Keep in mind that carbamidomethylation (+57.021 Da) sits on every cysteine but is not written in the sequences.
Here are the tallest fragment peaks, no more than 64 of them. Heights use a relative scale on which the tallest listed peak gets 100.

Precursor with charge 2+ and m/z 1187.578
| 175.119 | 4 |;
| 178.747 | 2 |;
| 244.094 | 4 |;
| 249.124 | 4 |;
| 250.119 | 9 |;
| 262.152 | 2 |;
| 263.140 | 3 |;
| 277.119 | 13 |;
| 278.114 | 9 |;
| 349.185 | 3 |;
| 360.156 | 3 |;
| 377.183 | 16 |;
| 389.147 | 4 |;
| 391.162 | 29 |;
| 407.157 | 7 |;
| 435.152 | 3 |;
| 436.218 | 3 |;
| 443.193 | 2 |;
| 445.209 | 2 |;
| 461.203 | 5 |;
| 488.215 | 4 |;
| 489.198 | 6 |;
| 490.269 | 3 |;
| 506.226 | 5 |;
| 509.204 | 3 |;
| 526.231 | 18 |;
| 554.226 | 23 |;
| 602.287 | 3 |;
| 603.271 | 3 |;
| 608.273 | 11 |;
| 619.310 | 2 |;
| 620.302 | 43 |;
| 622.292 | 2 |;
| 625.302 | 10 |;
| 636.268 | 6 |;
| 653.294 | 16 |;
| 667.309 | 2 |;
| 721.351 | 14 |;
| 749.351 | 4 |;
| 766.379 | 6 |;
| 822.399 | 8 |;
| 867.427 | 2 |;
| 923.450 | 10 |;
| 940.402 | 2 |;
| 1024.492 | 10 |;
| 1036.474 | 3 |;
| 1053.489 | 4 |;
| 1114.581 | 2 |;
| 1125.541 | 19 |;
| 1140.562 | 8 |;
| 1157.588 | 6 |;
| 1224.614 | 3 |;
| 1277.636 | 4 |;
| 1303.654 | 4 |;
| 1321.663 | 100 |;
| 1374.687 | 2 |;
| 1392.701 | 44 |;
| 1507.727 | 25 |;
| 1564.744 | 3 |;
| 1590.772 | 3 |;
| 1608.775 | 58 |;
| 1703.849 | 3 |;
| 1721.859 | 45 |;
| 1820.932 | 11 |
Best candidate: FENYVITDAPVTTTTTPSSSSR 0.99
Mods: none | Monoisotopic mass: 2373.1336 Da | Cleavages seen: 19 of 21 | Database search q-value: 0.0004 | From protein: S-layer protein outer domain-containing protein (HNP94_000869, A0A2L1C872) | Location: 251-272 | Taxon: Methanococcus maripaludis | Neutral mass: 2373.141 Da | Order taken from the database: F1-E2, P17-S18
Labelled peaks: y1 (175.119); int(EN) (244.094); a2 (249.124); int(NY-28) (250.119); y2 (262.152); int(YV) (263.140); b2 (277.119); int(NY) (278.114); y3 (349.185); int(NYV) (377.183); int(ENY-18) (389.147); b3 (391.162); int(ENY) (407.157); y4 (436.218); int(NYVI) (490.269); y5-17 (506.226); a4 (526.231); b4 (554.226); y6-18 (602.287); y6-17 (603.271); y6 (620.302); a5 (625.302); b5-17 (636.268); b5 (653.294); y7 (721.351); b6-17 (749.351); b6 (766.379); y8 (822.399); b7 (867.427); y9 (923.450); y10 (1024.492); b9-17 (1036.474); b9 (1053.489); y11 (1125.541); y12 (1224.614); y13-18 (1303.654); y13 (1321.663); y14-18 (1374.687); y14 (1392.701); y15 (1507.727); y16-18 (1590.772); y16 (1608.775); y17-18 (1703.849); y17 (1721.859); y18 (1820.932)

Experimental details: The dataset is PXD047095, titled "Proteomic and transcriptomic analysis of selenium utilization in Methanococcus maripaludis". This sample is of Methanococcus maripaludis origin. Recorded for this sample: strain: JJ (DSM 2067); genome: CP026606; material: cells; medium: McSe medium. Digestion was done with trypsin. Data were collected with HCD fragmentation on Q Exactive.